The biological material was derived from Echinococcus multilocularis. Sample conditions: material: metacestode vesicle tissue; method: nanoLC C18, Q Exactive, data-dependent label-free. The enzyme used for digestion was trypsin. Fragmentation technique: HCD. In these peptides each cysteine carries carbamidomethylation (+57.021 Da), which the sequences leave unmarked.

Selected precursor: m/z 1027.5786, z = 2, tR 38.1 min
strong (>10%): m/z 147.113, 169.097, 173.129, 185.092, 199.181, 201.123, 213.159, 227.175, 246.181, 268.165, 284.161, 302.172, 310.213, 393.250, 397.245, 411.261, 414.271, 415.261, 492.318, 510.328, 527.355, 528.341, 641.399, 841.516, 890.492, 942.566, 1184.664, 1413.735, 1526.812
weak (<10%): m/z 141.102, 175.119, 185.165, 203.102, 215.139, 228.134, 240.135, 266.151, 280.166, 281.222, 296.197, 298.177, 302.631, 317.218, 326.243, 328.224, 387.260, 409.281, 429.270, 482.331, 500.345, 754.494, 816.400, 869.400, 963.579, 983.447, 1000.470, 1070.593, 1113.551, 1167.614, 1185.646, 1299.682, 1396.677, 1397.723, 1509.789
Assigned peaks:
ion	m/z
y1	147.113
y2	246.181
y3	317.218
y4	414.271
y5	527.355
y6	641.399
y8	841.516
y9	942.566
y11	1184.664
y12	1299.682
y14	1526.812
b2	227.175
b3	328.224
b4	429.270
b5	528.341
y4-NH3	397.245
b3-H2O	310.213
b4-H2O	411.261
b5-H2O	510.328
b14-H2O	1509.789
a2	199.181
a5	500.345
PA-CO internal	141.102
PA internal	169.097
TV-CO internal	173.129
TT-H2O internal	185.092
VI-CO internal	185.165
TV internal	201.123
TT internal	203.102
VI internal	213.159
LT internal	215.139
IN internal	228.134
PAV internal	268.165
TTV-H2O internal	284.161
TTV internal	302.172
Peptide call: LLTTVINDNQTSLNLPAVK (0.99)
Mods: none
Chemical formula: C90H156N24O30
Theoretical neutral mass: 2053.1419 Da
Matched intensity: 70%
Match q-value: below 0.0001
Protein's organism: Echinococcus multilocularis
Observed mass: 2053.143 Da